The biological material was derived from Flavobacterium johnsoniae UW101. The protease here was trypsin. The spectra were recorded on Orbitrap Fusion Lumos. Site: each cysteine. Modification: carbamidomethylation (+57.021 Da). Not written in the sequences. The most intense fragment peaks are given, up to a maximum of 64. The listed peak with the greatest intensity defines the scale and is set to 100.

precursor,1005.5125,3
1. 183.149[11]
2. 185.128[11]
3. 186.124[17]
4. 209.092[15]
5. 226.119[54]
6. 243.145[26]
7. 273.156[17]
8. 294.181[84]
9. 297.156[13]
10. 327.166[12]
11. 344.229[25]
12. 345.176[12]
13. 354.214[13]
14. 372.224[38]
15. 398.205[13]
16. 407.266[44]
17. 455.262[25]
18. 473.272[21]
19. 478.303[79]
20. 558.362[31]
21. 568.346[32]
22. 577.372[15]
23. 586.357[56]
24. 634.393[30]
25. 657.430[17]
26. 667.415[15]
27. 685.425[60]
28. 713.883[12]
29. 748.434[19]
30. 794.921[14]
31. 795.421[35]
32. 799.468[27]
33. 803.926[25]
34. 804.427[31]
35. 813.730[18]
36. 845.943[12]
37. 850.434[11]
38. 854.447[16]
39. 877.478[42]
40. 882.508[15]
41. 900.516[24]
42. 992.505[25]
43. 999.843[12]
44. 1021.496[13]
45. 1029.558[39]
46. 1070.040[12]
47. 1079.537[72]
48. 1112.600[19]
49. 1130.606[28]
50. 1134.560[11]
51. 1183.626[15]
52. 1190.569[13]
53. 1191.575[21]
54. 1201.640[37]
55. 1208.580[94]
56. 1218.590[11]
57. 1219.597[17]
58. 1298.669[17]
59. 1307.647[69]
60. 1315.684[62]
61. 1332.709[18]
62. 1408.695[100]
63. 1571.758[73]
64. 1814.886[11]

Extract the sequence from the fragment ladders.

Precursor m/z 1005.5125 at 3+ works out to 3013.516 Da neutral mass.

The y series goes from the C-terminus, and its starting value is water plus a proton (19.018):
y2 294.181: +275.163 = possibly F + K
y3 407.266: +113.085 = L/I
y4 478.303: +71.037 = A
y5 577.372: +99.069 = V
y6 634.393: +57.021 = G
y7 748.434: +114.041 = N
y8 877.478: +129.044 = E
y9 992.505: +115.027 = D
y10 1079.537: +87.032 = S
y11 1208.580: +129.043 = E
y12 1307.647: +99.067 = V
y13 1408.695: +101.048 = T
y14 1571.758: +163.063 = Y
Remainder from the last y ion to MH+: 1442.76 = an unresolved gap

From the N-terminus, the b series, with one proton (1.007) as its origin:
b2 186.124: +185.117 = possibly G + K
b3 273.156: +87.032 = S
b4 372.224: +99.068 = V
b5 473.272: +101.048 = T
b6 586.357: +113.085 = L/I
b7 685.425: +99.068 = V
b8 799.468: +114.043 = N
b9 900.516: +101.048 = T
b10 1029.558: +129.042 = E
b11 1130.606: +101.048 = T
b12 1201.640: +71.034 = A
b13 1315.684: +114.044 = N

Joining the ladders at b 1315.684 and y 1571.758: 128.09 = K

That gives <185.117>SVTLVNTETANKYTVESDENGVAL<275.163>; these steps do not settle the rest. Any L could be I.

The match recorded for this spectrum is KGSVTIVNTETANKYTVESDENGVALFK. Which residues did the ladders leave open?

Gap 185.117 -> KG (185.116)
Gap 275.163 -> FK (275.163)
The whole peptide comes to 3013.524 Da, against 3013.516 measured.

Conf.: 99%
Fragment ions: 1408.695 = y13, 1208.580 = y11, 294.181 = y2, 478.303 = y4, 1571.758 = y14, 1079.537 = y10, 1307.647 = y12, 1315.684 = b13, 685.425 = b7, 586.357 = b6, 407.266 = y3, 877.478 = y8, 1029.558 = b10, 372.224 = b4, 1201.640 = b12, 568.346 = b6-H2O, 804.427 = b15^2 iso1, 558.362 = a6, 634.393 = y6, 1130.606 = b11, 799.468 = b8, 243.145 = internal NK, 803.926 = b15^2, 344.229 = a4, 992.505 = y9, 455.262 = b5-H2O, 900.516 = b9, 473.272 = b5, 1112.600 = b11-H2O, 748.434 = y7, 657.430 = a7, 186.124 = b2, 273.156 = b3, 1298.669 = b13-NH3, 1219.597 = b23^2, 854.447 = b16^2, 1183.626 = b12-H2O, 577.372 = y5, 667.415 = b7-H2O, 882.508 = b9-H2O, 794.921 = b15-H2O^2, 354.214 = b4-H2O, 1190.569 = y11-H2O, 845.943 = b16-NH3^2, 713.883 = b14-NH3^2, 345.176 = internal GSVT, 999.843 = precursor-NH3^3, 185.128 = internal AL, 850.434 = y15^2